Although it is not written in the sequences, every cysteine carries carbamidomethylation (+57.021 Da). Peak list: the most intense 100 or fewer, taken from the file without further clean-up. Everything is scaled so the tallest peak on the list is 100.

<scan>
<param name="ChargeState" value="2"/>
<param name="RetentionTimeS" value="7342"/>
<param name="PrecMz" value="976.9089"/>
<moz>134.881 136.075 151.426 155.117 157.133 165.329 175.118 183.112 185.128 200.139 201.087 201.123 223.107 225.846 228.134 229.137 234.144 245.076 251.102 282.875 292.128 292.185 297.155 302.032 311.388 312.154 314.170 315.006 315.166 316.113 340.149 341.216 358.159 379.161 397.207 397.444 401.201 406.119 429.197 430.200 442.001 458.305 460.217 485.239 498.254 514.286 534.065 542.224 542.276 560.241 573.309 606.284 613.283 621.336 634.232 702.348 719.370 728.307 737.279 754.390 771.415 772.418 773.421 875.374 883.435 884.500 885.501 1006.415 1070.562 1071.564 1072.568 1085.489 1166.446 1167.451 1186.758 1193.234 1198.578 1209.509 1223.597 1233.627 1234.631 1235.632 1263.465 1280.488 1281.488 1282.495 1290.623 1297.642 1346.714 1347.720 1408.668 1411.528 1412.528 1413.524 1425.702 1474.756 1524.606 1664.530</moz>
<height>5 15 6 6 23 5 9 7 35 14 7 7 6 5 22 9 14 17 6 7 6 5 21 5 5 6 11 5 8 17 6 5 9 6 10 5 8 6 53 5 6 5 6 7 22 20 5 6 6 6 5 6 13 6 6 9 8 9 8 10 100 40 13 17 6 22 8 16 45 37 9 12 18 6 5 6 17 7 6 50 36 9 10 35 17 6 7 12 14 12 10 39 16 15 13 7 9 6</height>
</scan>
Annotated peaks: 136.075 [immonium Y]; 157.133 [a2]; 185.128 [b2]; 234.144 [y2]; 314.170 [b3]; 316.113 [internal AED]; 340.149 [internal EDI-H2O]; 358.159 [internal EDI]; 397.207 [y3]; 401.201 [a4]; 406.119 [internal MNC]; 429.197 [b4]; 430.200 [b4 isotope]; 498.254 [y4]; 514.286 [a5]; 542.276 [b5]; 613.283 [y5]; 728.307 [y6]; 875.374 [y7]; 1006.415 [y8]; 1166.446 [y9]; 1167.451 [y9 isotope]; 1263.465 [y10-NH3]; 1280.488 [y10]; 1281.488 [y10 isotope]; 1282.495 [y10 2nd isotope]; 1411.528 [y11]; 1412.528 [y11 isotope]; 1413.524 [y11 2nd isotope]; 1524.606 [y12]
Peptide call: LAEDIMNCMFDDTYSK
Reliability: 99%
Modifications: only the fixed ones
Elemental formula: C82H125N19O30S3
Theoretical neutral mass: 1951.8002 Da
Intensity explained: 37%
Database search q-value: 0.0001
Precursor neutral mass: 1951.803 Da
Residues whose order the peaks leave open: L1-A2, S15-K16
Further peaks fit a co-eluting peptide: NLSYQLYGEIPPSALMR, charge 2, m/z 976.50; its peaks: 175.118 [y1]; 228.134 [b2]; 315.166 [b3]; 606.284 [b5]; 719.370 [b6]; 771.415 [y7]; 884.500 [y8]; 1070.562 [y10]; 1233.627 [y11]; 1346.714 [y12]

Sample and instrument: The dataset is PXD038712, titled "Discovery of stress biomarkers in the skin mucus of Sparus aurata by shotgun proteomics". The origin of the sample is Sparus aurata. Sample details: material: skin mucus; treatment: hypoxia. For digestion, trypsin was used. The experiment used Q Exactive as its mass spectrometer.